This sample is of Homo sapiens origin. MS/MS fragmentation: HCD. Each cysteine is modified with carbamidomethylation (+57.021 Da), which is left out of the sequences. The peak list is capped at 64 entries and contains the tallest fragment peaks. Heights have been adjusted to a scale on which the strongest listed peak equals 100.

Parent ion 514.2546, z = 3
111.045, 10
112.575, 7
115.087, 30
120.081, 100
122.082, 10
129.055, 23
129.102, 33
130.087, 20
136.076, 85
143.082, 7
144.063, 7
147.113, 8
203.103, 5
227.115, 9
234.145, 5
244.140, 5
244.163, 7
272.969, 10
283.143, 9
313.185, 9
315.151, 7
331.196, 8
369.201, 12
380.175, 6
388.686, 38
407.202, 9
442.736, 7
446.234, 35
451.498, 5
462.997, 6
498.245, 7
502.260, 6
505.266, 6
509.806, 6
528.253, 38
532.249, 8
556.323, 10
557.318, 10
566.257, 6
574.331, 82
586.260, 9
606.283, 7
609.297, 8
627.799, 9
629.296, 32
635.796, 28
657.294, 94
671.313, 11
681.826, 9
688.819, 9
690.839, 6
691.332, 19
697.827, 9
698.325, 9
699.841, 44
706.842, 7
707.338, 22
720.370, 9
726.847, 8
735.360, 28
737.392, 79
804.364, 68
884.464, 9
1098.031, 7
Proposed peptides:
1. AANRDEFYSRPSK	very strong
Mods: none
Formula: C66H101N21O22
Explained intensity: 71%
Protein match: Transport and Golgi organization protein 2 homolog (TANGO2, Q6ICL3)
Measured neutral mass: 1539.742 Da
Ion assignments: [(115.087, "a2"), (120.081, "Imm-F"), (129.102, "y1-H2O"), (130.087, "y1-NH3"), (136.076, "Imm-Y"), (143.082, "b2"), (147.113, "y1"), (234.145, "y2"), (244.140, "int(SR)"), (313.185, "y3-H2O"), (331.196, "y3"), (369.201, "y6^2"), (407.202, "int(YSR)"), (442.736, "y7^2"), (528.253, "b5"), (556.323, "y5-H2O"), (574.331, "y5"), (629.296, "a6"), (657.294, "b6"), (688.819, "b12-H2O^2"), (690.839, "y11-H2O^2"), (691.332, "y11-NH3^2"), (697.827, "b12^2"), (698.325, "b12^2 iso1"), (699.841, "y11^2"), (720.370, "y6-NH3"), (726.847, "y12-NH3^2"), (735.360, "y12^2"), (737.392, "y6"), (804.364, "b7"), (884.464, "y7")]